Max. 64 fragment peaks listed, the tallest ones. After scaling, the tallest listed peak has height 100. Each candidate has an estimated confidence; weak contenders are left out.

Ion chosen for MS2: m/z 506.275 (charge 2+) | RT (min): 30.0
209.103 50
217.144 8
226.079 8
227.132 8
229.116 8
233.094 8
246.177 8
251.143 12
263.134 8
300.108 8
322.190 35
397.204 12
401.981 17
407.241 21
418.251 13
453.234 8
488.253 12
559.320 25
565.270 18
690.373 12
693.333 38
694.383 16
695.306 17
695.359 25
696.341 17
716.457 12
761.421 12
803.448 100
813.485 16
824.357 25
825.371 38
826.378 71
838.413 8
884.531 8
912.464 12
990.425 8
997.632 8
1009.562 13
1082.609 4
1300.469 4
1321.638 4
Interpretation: AHIMIEAAR (0.99)
Calculated monoisotopic mass: 1010.5331 Da
Bonds covered: 4 of 8
Stretches of unproven order: A1-H2, I5-E6, A7-R9
Peak identities:
209.103 50 b2+
217.144 8 ?
226.079 8 ?
227.132 8 ?
229.116 8 ?
233.094 8 ?
246.177 8 ?
251.143 12 ?
263.134 8 ?
300.108 8 ?
322.190 35 b3+
397.204 12 ?
401.981 17 ?
407.241 21 ?
418.251 13 ?
453.234 8 b4+
488.253 12 ?
559.320 25 y5+
565.270 18 ?
690.373 12 y6+
693.333 38 ?
694.383 16 ?
695.306 17 ?
695.359 25 b6+
696.341 17 ?
716.457 12 ?
761.421 12 ?
803.448 100 y7+
813.485 16 ?
824.357 25 ?
825.371 38 ?
826.378 71 ?
838.413 8 ?
884.531 8 ?
912.464 12 ?
990.425 8 ?
997.632 8 ?
1009.562 13 ?
1082.609 4 ?
1300.469 4 ?
1321.638 4 ?

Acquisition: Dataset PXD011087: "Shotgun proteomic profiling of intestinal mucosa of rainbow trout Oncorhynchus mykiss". Biological source: Oncorhynchus mykiss. The sample: material: posterior intestinal mucosa; treatment: mock exposure (sterile tryptic soya broth); time: 3 days post exposure; extract: FASP tryptic digest. The sample was digested using trypsin. Which instrument? TripleTOF 5600.